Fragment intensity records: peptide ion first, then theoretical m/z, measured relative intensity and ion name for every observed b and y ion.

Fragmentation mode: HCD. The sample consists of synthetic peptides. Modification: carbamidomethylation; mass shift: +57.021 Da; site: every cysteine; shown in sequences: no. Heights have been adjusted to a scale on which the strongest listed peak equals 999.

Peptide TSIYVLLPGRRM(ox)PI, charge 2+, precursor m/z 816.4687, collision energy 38
189.087	542	b2
229.155	171	y2
302.171	999	b3
465.234	802	b4
478.279	42	y8(2+)
564.303	406	b5
628.877	535	b11(2+)
677.387	191	b6
702.395	78	b12(2+)
745.414	45	y6
750.921	42	b13(2+)
790.471	57	b7
842.466	103	y7
955.551	48	y8
1068.635	55	y9

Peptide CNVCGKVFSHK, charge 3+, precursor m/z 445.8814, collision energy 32
147.113	808	y1
186.106	48	y3(2+)
275.081	521	b2
284.172	306	y2
309.174	47	y5(2+)
371.204	448	y3
373.221	53	y6(2+)
374.149	385	b3
401.732	228	y7(2+)
481.747	999	y8(2+)
518.272	740	y4
531.282	348	y9(2+)
588.303	275	y10(2+)
617.341	587	y5
745.436	96	y6
802.457	277	y7
962.488	260	y8

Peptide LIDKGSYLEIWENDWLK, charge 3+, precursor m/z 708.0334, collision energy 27
147.113	128	y1
227.175	94	b2
260.197	67	y2
342.202	19	b3
389.211	13	b7(2+)
445.753	50	b8(2+)
446.276	64	y3
470.297	20	b4
495.738	218	y7(2+)
510.274	185	b9(2+)
527.319	11	b5
552.280	90	y8(2+)
561.303	50	y4
566.816	16	b10(2+)
614.351	22	b6
616.801	11	y9(2+)
659.856	66	b11(2+)
675.346	307	y5
724.377	10	b12(2+)
777.414	208	b7
781.398	8	b13(2+)
804.389	637	y6
838.912	13	b14(2+)
890.498	206	b8
931.952	7	b15(2+)
948.462	49	y15(2+)
988.494	7	b16(2+)
990.468	999	y7
1005.004	14	y16(2+)
1019.541	765	b9
1103.552	204	y8
1132.625	338	b10
1232.595	92	y9
1318.704	14	b11

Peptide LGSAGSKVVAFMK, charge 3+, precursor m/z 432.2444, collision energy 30
147.113	704	y1
171.113	277	b2
258.145	57	b3
278.153	269	y2
425.222	54	y3
455.265	113	y8(2+)
483.776	236	y9(2+)
496.259	194	y4
519.294	350	y10(2+)
562.810	247	y11(2+)
591.321	999	y12(2+)
595.327	360	y5
601.330	38	b7
694.396	237	y6
700.399	36	b8
822.491	38	y7
966.544	122	y9

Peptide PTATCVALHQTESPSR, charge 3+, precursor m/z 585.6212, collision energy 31
175.119	243	y1
199.108	375	b2
270.145	113	b3
359.204	124	y3
371.193	57	b4
446.236	202	y4
471.225	247	y8(2+)
476.239	162	b9(2+)
527.767	78	y9(2+)
540.269	123	b10(2+)
563.286	220	y10(2+)
575.278	149	y5
612.820	141	y11(2+)
630.292	65	b6
676.326	422	y6
692.836	285	y12(2+)
701.329	128	b7
743.359	535	y13(2+)
778.878	999	y14(2+)
804.385	498	y7
814.413	86	b8
829.402	946	y15(2+)
941.444	380	y8
1054.528	140	y9
1125.565	210	y10
1224.633	66	y11

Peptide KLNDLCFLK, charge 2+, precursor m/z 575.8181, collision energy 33
147.113	519	y1
242.186	175	b2
260.197	223	y2
292.674	22	b5(2+)
356.229	47	b3
372.689	39	b6(2+)
407.265	200	y3
471.256	156	b4
567.296	697	y4
584.340	133	b5
680.380	305	y5
744.371	256	b6
795.407	200	y6
891.439	343	b7
909.450	999	y7
1004.523	192	b8
1022.534	822	y8

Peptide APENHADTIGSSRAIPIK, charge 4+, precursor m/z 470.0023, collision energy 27
147.113	171	y1
169.097	62	b2
260.197	11	y2
275.124	79	b5(2+)
310.643	21	b6(2+)
357.250	76	y3
368.156	30	b7(2+)
381.568	6	y11(3+)
418.680	18	b8(2+)
443.589	11	y13(3+)
446.213	33	b13(3+)
464.782	232	y9(2+)
469.892	18	b14(3+)
489.276	46	y14(3+)
507.587	33	b15(3+)
521.324	80	y10(2+)
527.290	78	y15(3+)
539.938	11	b16(3+)
549.242	41	b5
570.304	302	y16(3+)
571.848	151	y11(2+)
602.655	999	y17(3+)
620.279	53	b6
629.362	192	y12(2+)
664.880	111	y13(2+)
668.816	51	b13(2+)
704.334	44	b14(2+)
733.410	37	y14(2+)
735.306	9	b7
760.876	97	b15(2+)
790.431	30	y15(2+)
836.353	15	b8
854.952	11	y16(2+)
928.557	16	y9

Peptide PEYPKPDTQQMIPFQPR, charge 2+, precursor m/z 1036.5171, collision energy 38
175.119	123	y1
227.103	900	b2
272.172	234	y2
390.166	227	b3
400.230	61	y3
644.352	999	y5
757.436	140	y6
793.411	65	y13(2+)
888.476	148	y7
1016.535	115	y8
1245.641	333	y10
1457.721	560	y12

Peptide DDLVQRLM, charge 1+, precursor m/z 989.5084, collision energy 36
150.058	74	y1
231.061	83	b2
263.142	47	y2
344.145	320	b3
419.243	80	y3
443.214	141	b4
547.302	59	y4
571.272	46	b5
646.370	32	y5
727.373	234	b6
759.455	999	y6
840.457	61	b7
874.482	637	y7